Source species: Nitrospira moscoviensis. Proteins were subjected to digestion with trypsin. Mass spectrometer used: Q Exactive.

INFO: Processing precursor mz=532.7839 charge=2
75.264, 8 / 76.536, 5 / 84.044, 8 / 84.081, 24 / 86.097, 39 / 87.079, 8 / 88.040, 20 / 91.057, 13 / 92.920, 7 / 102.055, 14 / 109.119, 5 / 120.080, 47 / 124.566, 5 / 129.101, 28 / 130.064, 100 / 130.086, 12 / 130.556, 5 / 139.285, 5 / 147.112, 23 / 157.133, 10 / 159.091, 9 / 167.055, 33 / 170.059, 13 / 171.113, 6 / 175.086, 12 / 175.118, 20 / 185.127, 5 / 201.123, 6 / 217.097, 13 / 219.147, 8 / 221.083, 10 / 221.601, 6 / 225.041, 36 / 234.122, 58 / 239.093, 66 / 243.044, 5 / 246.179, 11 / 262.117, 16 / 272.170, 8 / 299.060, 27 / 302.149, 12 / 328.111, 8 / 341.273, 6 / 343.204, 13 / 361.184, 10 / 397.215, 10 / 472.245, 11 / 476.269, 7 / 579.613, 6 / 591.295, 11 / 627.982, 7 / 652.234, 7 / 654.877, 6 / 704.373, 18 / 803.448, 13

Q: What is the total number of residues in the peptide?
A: Peptide length = 9 residues.

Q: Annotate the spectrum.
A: {"a2": 234.12, "immonium F": 120.08, "immonium L/I": 86.10, "y1-18": 129.10, "immonium K-17": 84.08, "y1": 147.11, "immonium D": 88.04, "y6": 704.37, "b2": 262.12, "immonium E": 102.06, "y7": 803.45, "y1-17": 130.09, "y2": 246.18, "y5": 591.30, "b3": 361.18, "immonium E-18": 84.04, "y4": 476.27}

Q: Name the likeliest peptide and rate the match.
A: {"NFVLDETVK": "high, 99%"}

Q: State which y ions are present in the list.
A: y1, y2, y4, y5, y6 and y7.

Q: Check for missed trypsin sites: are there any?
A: No site was missed.